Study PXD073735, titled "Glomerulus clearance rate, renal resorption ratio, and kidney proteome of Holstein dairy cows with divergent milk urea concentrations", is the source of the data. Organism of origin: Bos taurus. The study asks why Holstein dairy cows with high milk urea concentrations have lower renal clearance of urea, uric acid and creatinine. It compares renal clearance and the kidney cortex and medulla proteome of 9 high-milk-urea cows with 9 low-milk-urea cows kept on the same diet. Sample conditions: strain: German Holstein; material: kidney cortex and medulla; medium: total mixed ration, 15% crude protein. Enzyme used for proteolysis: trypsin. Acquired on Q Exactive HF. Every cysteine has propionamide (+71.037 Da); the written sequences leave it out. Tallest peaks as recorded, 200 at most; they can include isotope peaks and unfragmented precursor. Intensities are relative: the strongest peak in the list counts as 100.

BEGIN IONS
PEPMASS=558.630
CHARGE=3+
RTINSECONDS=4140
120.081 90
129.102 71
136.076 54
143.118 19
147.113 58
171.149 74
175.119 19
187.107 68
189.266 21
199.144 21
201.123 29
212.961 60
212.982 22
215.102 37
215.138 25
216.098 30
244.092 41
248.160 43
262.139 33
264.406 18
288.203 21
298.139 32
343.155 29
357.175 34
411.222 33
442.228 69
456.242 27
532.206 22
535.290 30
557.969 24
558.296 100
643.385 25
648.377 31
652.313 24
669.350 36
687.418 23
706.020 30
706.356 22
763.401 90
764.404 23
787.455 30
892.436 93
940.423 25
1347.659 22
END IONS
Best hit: VVNEINIEDLCLTK
Estimated confidence: 99%
Competing matches: -
Mods: only the fixed ones
Chemical formula: C72H124N18O25S
Protein: CDGSH iron-sulfur domain-containing protein 2 (CISD2, Q05B71)
Precursor neutral mass: 1672.868 Da
Order not shown by the fragments: N3-E4, I5-N6, C11-L12
Peak annotations: 129.102 y_1-18, 147.113 y_1, 171.149 a_2, 199.144 b_2, 248.160 y_2, 357.175 int. NEI, 442.228 b_4, 456.242 int. VNEI, 532.206 int. EDLC, 535.290 y_4, 648.377 y_5, 669.350 b_6, 763.401 y_6, 764.404 y_6 isotope, 892.436 y_7